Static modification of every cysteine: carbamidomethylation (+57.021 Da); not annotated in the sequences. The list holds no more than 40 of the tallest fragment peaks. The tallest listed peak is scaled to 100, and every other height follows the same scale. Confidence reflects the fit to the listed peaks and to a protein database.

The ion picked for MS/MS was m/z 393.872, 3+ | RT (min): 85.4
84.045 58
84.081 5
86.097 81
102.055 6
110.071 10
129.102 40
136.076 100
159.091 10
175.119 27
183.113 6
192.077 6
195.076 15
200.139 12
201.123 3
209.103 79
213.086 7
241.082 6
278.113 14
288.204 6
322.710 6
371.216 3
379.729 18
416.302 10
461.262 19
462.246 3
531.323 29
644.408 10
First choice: EEYNIDKLR
Posterior probability: 0.99
Modified residues: none; Calculated mass: 1178.5932 Da; Intensity explained: 70%; Order not fixed by the main ion series: none
Peak annotations: 175.119 y1 | 288.204 y2 | 416.302 y3 | 531.323 y4 | 644.408 y5 | 322.710 y5++ | 379.729 y6++ | 461.262 y7++ | 200.139 y3-NH3++ | 371.216 y6-NH3++ | 241.082 b2-H2O | 102.055 a1 | 278.113 internal YN | 84.045 E-H2O immonium | 84.081 K-NH3 immonium | 86.097 L/I immonium | 136.076 Y immonium

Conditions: Biological source: Pseudomonas putida KT2440. Conditions of this sample: strain: PaW85 (KT2440 isogenic); material: whole cells; genotype: rluA deletion; medium: M9 glucose + casamino acids; time: mid-log phase. Enzyme used for proteolysis: trypsin. The spectra were recorded on LTQ Orbitrap XL.